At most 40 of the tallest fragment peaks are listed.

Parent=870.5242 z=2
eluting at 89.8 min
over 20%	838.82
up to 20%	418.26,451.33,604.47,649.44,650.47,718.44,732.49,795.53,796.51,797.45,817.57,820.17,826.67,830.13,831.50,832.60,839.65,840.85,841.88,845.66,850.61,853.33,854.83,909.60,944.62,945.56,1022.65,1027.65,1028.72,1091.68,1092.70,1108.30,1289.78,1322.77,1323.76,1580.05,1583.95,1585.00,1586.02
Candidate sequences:
1. [+304.2071]-LWNLLM[+15.9949]PTK[+304.2071], 99%
Modifications: a TMTpro tag on the N-terminus, oxidation on M6 and a TMTpro tag on K9
Formula: C69[13C]14H136N14[15N]4O19S
Calculated mass: 1739.0301 Da
Bonds covered: 7 of 8
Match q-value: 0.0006
Protein match: ELMO domain-containing protein 2 (ELMOD2, Q8IZ81)
Residues: 134-142
Taxon: Homo sapiens
Measured neutral mass: 1739.034 Da
Stretches of unproven order: P7-T8
Labelled peaks: 418.26: b1 | 451.33: y1 | 604.47: b2 | 649.44: y3 | 650.47: y3 isotope | 718.44: b3 | 796.51: y4 | 797.45: y4 isotope | 831.50: b4 | 832.60: b4 isotope | 909.60: y5 | 944.62: b5 | 945.56: b5 isotope | 1022.65: y6 | 1091.68: b6 | 1092.70: b6 isotope | 1289.78: b8 | 1322.77: y8

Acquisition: Species: Homo sapiens. Experimental condition: material: retina (macular punch inferior to fovea); mixed in multiplex: post-mortem interval 12 h and 18 h, 7 donors; fraction: high pH fraction 50% acetonitrile. Protease: trypsin. Setup: Orbitrap Eclipse, CID. Low-resolution MS/MS; allow 0.5 m/z on fragment masses.